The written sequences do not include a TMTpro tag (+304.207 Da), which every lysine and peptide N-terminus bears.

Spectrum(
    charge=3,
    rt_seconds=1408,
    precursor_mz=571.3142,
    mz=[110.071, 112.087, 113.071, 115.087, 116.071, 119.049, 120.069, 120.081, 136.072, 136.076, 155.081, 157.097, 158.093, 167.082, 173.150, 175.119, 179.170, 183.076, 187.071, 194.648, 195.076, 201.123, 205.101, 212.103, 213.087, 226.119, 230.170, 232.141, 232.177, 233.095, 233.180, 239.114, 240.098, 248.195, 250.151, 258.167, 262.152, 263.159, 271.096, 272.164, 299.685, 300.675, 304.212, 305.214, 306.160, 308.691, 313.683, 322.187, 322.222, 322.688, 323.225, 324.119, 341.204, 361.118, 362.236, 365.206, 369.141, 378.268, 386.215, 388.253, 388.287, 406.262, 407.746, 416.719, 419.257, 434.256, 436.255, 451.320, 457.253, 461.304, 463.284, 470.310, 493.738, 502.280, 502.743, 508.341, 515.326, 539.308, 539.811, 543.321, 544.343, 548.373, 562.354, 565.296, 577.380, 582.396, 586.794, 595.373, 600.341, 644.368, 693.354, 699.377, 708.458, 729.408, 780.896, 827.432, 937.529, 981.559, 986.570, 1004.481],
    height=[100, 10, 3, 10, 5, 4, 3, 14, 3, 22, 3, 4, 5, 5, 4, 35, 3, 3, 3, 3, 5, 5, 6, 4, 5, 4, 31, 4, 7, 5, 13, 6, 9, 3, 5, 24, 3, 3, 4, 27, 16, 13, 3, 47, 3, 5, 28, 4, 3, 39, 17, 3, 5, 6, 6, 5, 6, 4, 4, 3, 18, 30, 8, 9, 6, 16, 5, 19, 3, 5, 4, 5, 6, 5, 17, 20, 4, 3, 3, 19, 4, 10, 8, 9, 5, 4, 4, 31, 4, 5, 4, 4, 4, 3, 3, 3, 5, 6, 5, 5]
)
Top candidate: THTMGGDLSGK
Estimated confidence: 99%
Monoisotopic mass: 1710.9220 Da; Precursor error: -0.7 ppm; Matched intensity: 44%; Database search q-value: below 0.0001; Source protein: Kinesin-like protein KIF2C (KIF2C, Q99661); Precursor neutral mass: 1710.921 Da; Order taken from the database: G6-D7
Annotation: 110.071 [imm H], 263.159 [b2-H2O^2+], 272.164 [b2^2+], 305.214 [tag ion], 313.683 [b3-H2O^2+], 322.688 [b3^2+], 361.118 [internal MGGD], 378.268 [a1], 406.262 [b1], 416.719 [b5^2+], 451.320 [y1], 493.738 [b7-H2O^2+], 502.743 [b7^2+], 508.341 [y2], 515.326 [a2], 543.321 [b2], 595.373 [y3], 644.368 [b3], 708.458 [y4], 937.529 [y7], 1004.481 [b7]

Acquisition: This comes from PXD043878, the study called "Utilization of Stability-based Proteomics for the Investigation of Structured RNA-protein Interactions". The sample was prepared from Homo sapiens. Recorded for this sample: strain: LNCaP; material: nuclear lysate. The proteins were cleaved with trypsin. Spectra were acquired by HCD fragmentation; the instrument was Orbitrap Exploris 480.